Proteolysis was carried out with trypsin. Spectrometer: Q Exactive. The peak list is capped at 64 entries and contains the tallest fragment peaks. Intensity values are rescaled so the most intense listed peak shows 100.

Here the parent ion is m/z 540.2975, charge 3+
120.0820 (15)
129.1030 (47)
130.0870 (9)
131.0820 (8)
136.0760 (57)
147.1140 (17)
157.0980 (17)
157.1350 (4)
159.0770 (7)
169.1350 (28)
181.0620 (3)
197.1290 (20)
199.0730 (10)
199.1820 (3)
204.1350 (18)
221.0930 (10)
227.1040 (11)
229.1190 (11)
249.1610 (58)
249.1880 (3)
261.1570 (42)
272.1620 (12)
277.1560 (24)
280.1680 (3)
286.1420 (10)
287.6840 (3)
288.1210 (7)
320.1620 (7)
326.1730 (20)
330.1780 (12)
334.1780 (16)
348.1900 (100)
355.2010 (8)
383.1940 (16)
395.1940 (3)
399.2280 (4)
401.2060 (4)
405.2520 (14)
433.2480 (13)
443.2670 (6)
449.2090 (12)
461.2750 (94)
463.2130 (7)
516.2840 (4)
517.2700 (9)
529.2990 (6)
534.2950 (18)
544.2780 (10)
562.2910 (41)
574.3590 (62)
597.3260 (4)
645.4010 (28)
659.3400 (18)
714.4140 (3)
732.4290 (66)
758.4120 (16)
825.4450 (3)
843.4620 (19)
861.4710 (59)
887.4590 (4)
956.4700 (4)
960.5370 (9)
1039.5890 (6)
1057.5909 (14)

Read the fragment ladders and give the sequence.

Charge 3+ and m/z 540.2975 put the neutral mass of the precursor at 1617.871 Da.

y series from the C-terminal end, starting value H2O + H+ (19.018):
y1 147.1140: +128.0962 = K
y2 204.1350: +57.0210 = G
y3 261.1570: +57.0220 = G
y4 348.1900: +87.0330 = S
y5 461.2750: +113.0850 = L/I
y6 574.3590: +113.0840 = L/I
y7 645.4010: +71.0420 = A
y8 732.4290: +87.0280 = S
y9 861.4710: +129.0420 = E
y10 960.5370: +99.0660 = V
y11 1057.5909: +97.0539 = P
Beyond the last y ion, up to the whole peptide (MH+): 561.29 = a stretch that the mass alone does not identify

b ladder (N-terminus first), start = proton (1.007):
b2 277.1560: +276.1487 = perhaps L/I + Y (order unknown)
b3 334.1780: +57.0220 = G
b4 433.2480: +99.0700 = V
b5 562.2910: +129.0430 = E
b6 659.3400: +97.0490 = P
b7 758.4120: +99.0720 = V
b8 887.4590: +129.0470 = E

Combined: (276.1487 Da)GVEPVESALLSGGK. These steps give only the mass of each gap. I and L are not distinguished.

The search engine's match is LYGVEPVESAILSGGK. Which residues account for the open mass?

276.1487 = LY (calculated 276.147)
The peptide's calculated mass is 1617.861 Da.

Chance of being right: 99%
Peak labels: y1 +K at 147.1140, y2 +G at 204.1350, y3 +G at 261.1570, y3++ at 131.0820, y4 +S at 348.1900, y5 +L at 461.2750, y6 +I at 574.3590, y6++ at 287.6840, y7 +A at 645.4010, y8 +S at 732.4290, y9 +E at 861.4710, y10 +V at 960.5370, y11 +P at 1057.5909, y11++ at 529.2990, b2 +LY at 277.1560, b3 +G at 334.1780, b4 +V at 433.2480, b5 +E at 562.2910, b6 +P at 659.3400, b7 +V at 758.4120, b8 +E at 887.4590, y1-H2O at 129.1030, y1-NH3 at 130.0870, y4-H2O at 330.1780, y5-H2O at 443.2670, y8-H2O at 714.4140, y9-H2O at 843.4620, y11-H2O at 1039.5890, b5-H2O at 544.2780, b9-H2O at 956.4700, a2 at 249.1610, a4 at 405.2520, precursor-H2O+++ at 534.2950, int. GV at 157.0980, int. SA at 159.0770, int. PV-CO at 169.1350, int. PV at 197.1290, int. YG at 221.0930, int. EP at 227.1040, int. VE at 229.1190, int. SAI at 272.1620, int. GVE at 286.1420, int. ESA at 288.1210, int. YGV at 320.1620, int. VEP at 326.1730, int. GVEP at 383.1940, int. ESAI at 401.2060, int. YGVE at 449.2090, int. PVESAI at 597.3260, imm. Y at 136.0760